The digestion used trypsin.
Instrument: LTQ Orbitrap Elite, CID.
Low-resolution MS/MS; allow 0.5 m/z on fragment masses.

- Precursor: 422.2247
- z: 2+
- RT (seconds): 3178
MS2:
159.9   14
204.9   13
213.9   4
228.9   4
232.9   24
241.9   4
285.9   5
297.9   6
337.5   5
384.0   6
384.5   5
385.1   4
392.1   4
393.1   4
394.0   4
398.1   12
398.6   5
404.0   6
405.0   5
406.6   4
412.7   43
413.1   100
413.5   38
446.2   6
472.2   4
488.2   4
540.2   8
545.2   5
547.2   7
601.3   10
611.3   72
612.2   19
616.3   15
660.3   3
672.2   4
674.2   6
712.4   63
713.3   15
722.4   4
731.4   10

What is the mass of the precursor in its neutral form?
It is 842.435 Da, since (m/z − 1.00728) × 2 gives that value.

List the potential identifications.
MTAFVFK
Confidence: 95%
Other contenders: none close

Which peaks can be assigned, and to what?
{"413.1": "precursor-H2O++", "611.3": "y5", "712.4": "y6", "232.9": "b2", "612.2": "y5 isotope", "713.3": "y6 isotope", "204.9": "a2", "540.2": "y4", "285.9": "b3-H2O", "393.1": "y3"}